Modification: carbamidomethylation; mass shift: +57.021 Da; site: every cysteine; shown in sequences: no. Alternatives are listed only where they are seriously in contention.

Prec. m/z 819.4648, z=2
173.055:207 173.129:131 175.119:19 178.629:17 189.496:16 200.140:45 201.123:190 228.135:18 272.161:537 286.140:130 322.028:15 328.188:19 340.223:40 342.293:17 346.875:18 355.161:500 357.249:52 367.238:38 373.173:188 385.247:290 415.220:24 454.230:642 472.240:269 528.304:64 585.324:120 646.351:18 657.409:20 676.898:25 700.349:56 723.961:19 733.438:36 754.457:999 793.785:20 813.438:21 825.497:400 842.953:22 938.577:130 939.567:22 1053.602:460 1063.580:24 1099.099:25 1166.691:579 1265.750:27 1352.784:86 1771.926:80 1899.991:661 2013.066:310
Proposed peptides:
* [+43.0058]-EISVLDLAPGSKPIR (90%)
Modifications: carbamylation on the N-terminus
Calculated mass: 1636.9148 Da
Error: +0.1 ppm
Explained intensity: 69%
Cleavages seen: 10 of 14
Organism: Nitrososphaera viennensis
Peaks accounted for:
b1+: 173.055
internal-IS-CO: 173.129
y1+: 175.119
internal-IS: 201.123
b2+: 286.140
internal-VLD: 328.188
b3-H2O+: 355.161
b3+: 373.173
internal-SVLD: 415.220
b4-H2O+: 454.230
b4+: 472.240
b5+: 585.324
y6+: 657.409
y13++: 676.898
b6+: 700.349
y14++: 733.438
y7+: 754.457
b7+: 813.438
y8+: 825.497
y9+: 938.577
y10+: 1053.602
y11+: 1166.691
y12+: 1265.750
y13+: 1352.784

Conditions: Origin (species): Nitrososphaera viennensis EN76. Conditions of this sample: strain: EN76; material: cells; treatment: copper limitation (TETA chelator); time: 13 days; extract: TRIzol protein extract. For digestion, trypsin was used. Acquired on Q Exactive Plus. Multiply charged fragments may be listed at their singly charged m/z, since the data were charge-deconvoluted.